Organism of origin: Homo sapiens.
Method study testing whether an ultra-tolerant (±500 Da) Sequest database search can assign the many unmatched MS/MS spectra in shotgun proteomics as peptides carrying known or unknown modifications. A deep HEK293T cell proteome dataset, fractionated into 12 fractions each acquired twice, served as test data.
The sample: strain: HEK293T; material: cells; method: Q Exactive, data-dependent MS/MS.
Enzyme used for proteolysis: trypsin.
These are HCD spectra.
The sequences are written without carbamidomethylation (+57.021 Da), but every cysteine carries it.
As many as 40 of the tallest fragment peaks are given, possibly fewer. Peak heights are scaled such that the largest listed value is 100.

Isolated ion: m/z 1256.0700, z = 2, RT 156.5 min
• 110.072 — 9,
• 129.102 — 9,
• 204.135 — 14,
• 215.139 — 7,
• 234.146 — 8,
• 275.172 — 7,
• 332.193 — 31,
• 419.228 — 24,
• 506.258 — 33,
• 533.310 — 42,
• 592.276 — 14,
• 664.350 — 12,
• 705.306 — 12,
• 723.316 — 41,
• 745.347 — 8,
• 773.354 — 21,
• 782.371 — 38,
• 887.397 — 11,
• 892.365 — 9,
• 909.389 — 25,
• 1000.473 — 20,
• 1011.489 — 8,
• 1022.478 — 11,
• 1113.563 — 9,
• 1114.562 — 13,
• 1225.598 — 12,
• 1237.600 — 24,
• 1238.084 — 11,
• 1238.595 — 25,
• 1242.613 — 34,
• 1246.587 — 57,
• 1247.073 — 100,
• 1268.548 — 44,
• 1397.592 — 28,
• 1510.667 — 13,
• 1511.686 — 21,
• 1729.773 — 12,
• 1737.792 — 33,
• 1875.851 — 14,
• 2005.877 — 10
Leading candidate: EIETYHNLLEGGQEDFESSGAGK as its M+1 isotope - 90%
Monoisotopic mass: 2509.1245 Da; Share of listed intensity explained: 65%; Bond coverage: 12 of 22; Protein: Keratin, type I cytoskeletal 9 (KRT9, P35527); Protein's organism: Homo sapiens
Annotated peaks: 110.072 is imm H | 129.102 is y1-H2O+ | 204.135 is y2+ | 215.139 is a2+ | 275.172 is y3+ | 332.193 is y4+ | 419.228 is y5+ | 506.258 is y6+ | 773.354 is b6+ | 782.371 is y8+ | 887.397 is b7+ | 1000.473 is b8+ | 1113.563 is b9+ | 1114.562 is b9+ isotope | 1242.613 is b10+ | 1246.587 is precursor-H2O++ | 1247.073 is precursor-NH3++ | 1268.548 is y13+ | 1397.592 is y14+ | 1510.667 is y15+ | 1737.792 is y17+ | 1875.851 is b16+